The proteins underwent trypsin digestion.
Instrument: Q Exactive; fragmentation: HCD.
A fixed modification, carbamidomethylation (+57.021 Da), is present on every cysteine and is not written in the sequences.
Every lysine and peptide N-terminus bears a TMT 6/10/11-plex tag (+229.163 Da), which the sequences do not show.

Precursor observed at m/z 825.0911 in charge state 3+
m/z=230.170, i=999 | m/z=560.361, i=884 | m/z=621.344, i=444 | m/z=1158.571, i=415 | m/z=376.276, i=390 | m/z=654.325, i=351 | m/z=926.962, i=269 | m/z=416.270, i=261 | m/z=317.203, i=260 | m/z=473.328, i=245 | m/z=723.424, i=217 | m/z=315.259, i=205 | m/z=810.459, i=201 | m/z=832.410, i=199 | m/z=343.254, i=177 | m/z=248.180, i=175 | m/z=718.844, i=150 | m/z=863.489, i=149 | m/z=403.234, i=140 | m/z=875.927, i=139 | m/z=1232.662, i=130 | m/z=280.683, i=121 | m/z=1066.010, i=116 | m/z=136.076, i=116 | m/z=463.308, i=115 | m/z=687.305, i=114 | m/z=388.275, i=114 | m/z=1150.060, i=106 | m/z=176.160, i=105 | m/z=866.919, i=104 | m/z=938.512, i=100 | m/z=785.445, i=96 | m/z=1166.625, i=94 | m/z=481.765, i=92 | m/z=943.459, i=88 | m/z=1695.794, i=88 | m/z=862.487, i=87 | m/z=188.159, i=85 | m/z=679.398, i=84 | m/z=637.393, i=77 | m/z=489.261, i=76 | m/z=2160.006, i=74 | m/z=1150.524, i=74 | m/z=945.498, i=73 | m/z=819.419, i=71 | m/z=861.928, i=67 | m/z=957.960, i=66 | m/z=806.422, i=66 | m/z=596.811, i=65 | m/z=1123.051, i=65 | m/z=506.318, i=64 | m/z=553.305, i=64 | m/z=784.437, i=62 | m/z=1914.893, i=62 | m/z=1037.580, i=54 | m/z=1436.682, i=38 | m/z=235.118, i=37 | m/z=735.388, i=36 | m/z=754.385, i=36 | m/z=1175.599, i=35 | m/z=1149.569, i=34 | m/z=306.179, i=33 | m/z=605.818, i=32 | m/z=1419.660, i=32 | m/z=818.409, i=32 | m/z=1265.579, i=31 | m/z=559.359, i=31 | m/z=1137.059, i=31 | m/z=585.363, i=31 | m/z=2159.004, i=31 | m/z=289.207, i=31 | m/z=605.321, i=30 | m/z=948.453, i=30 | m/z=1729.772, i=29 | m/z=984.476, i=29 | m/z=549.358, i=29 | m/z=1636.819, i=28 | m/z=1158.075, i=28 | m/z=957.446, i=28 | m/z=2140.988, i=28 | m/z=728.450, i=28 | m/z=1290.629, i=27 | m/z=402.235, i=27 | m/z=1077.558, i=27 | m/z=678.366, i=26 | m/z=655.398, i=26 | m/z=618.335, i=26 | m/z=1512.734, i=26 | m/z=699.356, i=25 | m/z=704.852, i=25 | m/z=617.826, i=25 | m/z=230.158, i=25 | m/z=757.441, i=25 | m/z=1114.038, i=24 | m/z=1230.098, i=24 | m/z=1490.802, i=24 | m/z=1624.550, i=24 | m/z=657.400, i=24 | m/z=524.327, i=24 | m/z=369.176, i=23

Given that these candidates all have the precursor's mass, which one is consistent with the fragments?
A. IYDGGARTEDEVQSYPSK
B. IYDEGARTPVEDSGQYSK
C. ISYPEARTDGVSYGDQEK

Candidate A.

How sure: near certain, 99%
Peak identities:
* 136.076 = immonium Y
* 230.170 = cleaved tag
* 280.683 = y3^2+
* 315.259 = a1
* 343.254 = b1
* 376.276 = y1
* 463.308 = y2
* 481.765 = b7^2+
* 506.318 = b2
* 560.361 = y3
* 596.811 = b9^2+
* 621.344 = b3
* 654.325 = b10^2+
* 678.366 = b4
* 718.844 = b11^2+
* 723.424 = y4
* 735.388 = b5
* 806.422 = b6
* 810.459 = y5
* 819.419 = p-NH3^3+
* 832.410 = b13^2+
* 866.919 = b14-H2O^2+
* 875.927 = b14^2+
* 926.962 = y15^2+
* 938.512 = y6
* 945.498 = b7-NH3
* 948.453 = b15-H2O^2+
* 984.476 = y16^2+
* 1037.580 = y7
* 1066.010 = y17^2+
* 1166.625 = y8
* 1175.599 = b9-NH3
* 1419.660 = b11-NH3
* 1436.682 = b11